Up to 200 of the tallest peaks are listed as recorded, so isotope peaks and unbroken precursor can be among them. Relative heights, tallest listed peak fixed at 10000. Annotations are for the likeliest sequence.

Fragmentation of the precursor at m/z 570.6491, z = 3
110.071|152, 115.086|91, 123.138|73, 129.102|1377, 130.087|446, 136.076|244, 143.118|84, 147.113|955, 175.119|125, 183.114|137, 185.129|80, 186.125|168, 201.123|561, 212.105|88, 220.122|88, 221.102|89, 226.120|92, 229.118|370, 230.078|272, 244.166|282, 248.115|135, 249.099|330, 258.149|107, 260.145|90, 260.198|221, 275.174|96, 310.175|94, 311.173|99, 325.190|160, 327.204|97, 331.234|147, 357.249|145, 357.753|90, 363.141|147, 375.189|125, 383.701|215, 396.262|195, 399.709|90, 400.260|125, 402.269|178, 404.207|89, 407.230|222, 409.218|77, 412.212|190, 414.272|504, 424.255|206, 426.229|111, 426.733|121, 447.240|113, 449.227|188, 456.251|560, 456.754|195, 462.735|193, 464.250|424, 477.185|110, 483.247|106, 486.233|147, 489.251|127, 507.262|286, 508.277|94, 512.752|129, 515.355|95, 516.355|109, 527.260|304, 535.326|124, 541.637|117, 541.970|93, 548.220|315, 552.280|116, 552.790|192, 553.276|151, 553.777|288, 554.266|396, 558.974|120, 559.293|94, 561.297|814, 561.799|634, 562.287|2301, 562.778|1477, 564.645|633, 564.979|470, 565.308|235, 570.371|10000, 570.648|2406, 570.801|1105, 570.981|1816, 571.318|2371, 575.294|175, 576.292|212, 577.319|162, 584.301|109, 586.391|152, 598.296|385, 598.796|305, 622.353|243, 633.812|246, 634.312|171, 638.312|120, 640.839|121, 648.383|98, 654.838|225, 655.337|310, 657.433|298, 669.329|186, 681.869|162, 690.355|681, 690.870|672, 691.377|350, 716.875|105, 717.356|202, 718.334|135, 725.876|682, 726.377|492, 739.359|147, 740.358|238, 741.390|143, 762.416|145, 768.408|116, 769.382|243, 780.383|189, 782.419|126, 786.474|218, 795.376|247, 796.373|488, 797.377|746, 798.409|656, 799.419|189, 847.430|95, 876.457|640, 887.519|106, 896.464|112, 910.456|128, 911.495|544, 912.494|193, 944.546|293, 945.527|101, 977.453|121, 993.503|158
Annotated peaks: 570.648 = precursor 3+; 571.318 = precursor 3+ M+2; 570.981 = precursor 3+ M+1; 562.778 = b12 2+; 129.102 = y1-H2O; 147.113 = y1; 725.876 = b16 2+; 690.355 = b15 2+; 564.645 = precursor-H2O 3+; 726.377 = b16 2+ M+1; 564.979 = precursor-H2O 3+ M+1; 130.087 = y1-NH3; 554.266 = b12-NH3 2+; 598.296 = b13 2+; 655.337 = b14 2+ M+1; 598.796 = b13 2+ M+1; 527.260 = b11 2+; 657.433 = y7; 944.546 = y10; 553.777 = b12-H2O 2+; 622.353 = y13 2+; 654.838 = b14 2+; 260.198 = y2; 786.474 = y8; 383.701 = b8 2+; 717.356 = b16-NH3 2+; 462.735 = b10 2+; 412.212 = b9 2+; 449.227 = b5-H2O; 402.269 = y4; 681.869 = y14-H2O 2+; 110.071 = H immonium; 586.391 = y6; 331.234 = y3; 782.419 = b17 2+; 375.189 = b8-NH3 2+; 638.312 = b7; 541.637 = y17 3+; 887.519 = y9; 716.875 = b16-H2O 2+; 327.204 = int(AAIA); 515.355 = y5; 541.970 = y17 3+ M+1
Candidates:
  SGGKHGNKGTEAAIAAIK	high, 99%
Mods: none
Formula: C72H124N24O24
Calculated monoisotopic mass: 1708.9220 Da
Explained intensity: 38%
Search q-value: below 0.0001
Species: Cellulophaga lytica
Observed mass: 1708.925 Da
Probable co-eluting peptide: EVLGTHVEQK [z=2] - 229.118 = b2; 275.174 = y2; 741.390 = y6; 798.409 = y7; 911.495 = y8; 993.503 = b9

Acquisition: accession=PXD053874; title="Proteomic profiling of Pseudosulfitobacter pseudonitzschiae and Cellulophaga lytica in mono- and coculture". Species in the dataset: Cellulophaga lytica and Pseudosulfitobacter pseudonitzschiae. Sample conditions: material: cells from agar colonies; medium: RMAR agar (1.2% agar). Digested with trypsin. Spectra from Orbitrap Exploris 480, fragmentation method HCD.